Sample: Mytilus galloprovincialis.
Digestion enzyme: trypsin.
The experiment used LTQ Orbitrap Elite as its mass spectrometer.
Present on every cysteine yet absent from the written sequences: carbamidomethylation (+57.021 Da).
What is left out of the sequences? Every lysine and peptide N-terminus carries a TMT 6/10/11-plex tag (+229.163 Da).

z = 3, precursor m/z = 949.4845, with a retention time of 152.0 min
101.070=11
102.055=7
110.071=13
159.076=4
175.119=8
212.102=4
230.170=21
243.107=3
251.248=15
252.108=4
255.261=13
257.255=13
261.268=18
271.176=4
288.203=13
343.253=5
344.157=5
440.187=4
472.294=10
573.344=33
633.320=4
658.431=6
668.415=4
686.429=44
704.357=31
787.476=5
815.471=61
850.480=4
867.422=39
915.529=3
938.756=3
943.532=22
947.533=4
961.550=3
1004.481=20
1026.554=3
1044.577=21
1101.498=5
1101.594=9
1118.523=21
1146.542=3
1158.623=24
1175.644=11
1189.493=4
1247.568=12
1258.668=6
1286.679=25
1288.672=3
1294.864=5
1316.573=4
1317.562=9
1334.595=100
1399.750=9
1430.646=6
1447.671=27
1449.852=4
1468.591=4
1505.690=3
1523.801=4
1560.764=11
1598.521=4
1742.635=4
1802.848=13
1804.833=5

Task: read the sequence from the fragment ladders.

For precursor m/z 949.4845 and charge 3+: neutral mass 2845.432 Da.

Stepping through the y ions from the C-terminus, beginning from water plus a proton (19.018):
y1 175.119: +156.101 = R
y2 288.203: +113.084 = L/I
y? 633.320: +345.117 = a gap, left open
y? 704.357: +71.037 = A
y? 867.422: +163.065 = Y
y? 1004.481: +137.059 = H
y? 1118.523: +114.042 = N
y? 1247.568: +129.045 = E
y? 1334.595: +87.027 = S
y? 1447.671: +113.076 = L/I
y? 1560.764: +113.093 = L/I
End of the y ladder to MH+: 1285.67 = a gap, left open

We read the b series from the N-terminus, starting from a proton (1.007):
b1 343.253: +342.246 = L/I with the terminal +229.16
b2 472.294: +129.041 = E
b3 573.344: +101.050 = T
b4 686.429: +113.085 = L/I
b5 815.471: +129.042 = E
b6 943.532: +128.061 = Q
b7 1044.577: +101.045 = T
b8 1101.594: +57.017 = G
b9 1158.623: +57.029 = G
b10 1286.679: +128.056 = Q

Combined: LETLEQTGGQLLSENHYA[345.117]LR. These steps give only the mass of each gap. Mass does not tell L from I, so L stands for either.

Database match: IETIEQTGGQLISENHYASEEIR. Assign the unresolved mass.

- SEE: calculated 345.117, observed 345.117
Its calculated mass is 2845.430 Da, and the precursor gives 2845.432.

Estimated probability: 99%
Fragment annotation: 101.070 = imm(Q) | 102.055 = imm(E) | 110.071 = imm(H) | 159.076 = int(TG) | 175.119 = y1 | 230.170 = whole tag | 243.107 = int(GGQ) | 252.108 = int(NH) | 271.176 = y2-NH3 | 288.203 = y2 | 343.253 = b1 | 344.157 = int(QTGG) | 472.294 = b2 | 573.344 = b3 | 633.320 = y5 | 658.431 = a4 | 668.415 = b4-H2O | 686.429 = b4 | 704.357 = y6 | 787.476 = a5 | 815.471 = b5 | 867.422 = y7 | 915.529 = a6 | 943.532 = b6 | 1004.481 = y8 | 1044.577 = b7 | 1101.498 = y9-NH3 | 1101.594 = b8 | 1118.523 = y9 | 1158.623 = b9 | 1247.568 = y10 | 1286.679 = b10 | 1317.562 = y11-NH3 | 1334.595 = y11 | 1430.646 = y12-NH3 | 1447.671 = y12 | 1560.764 = y13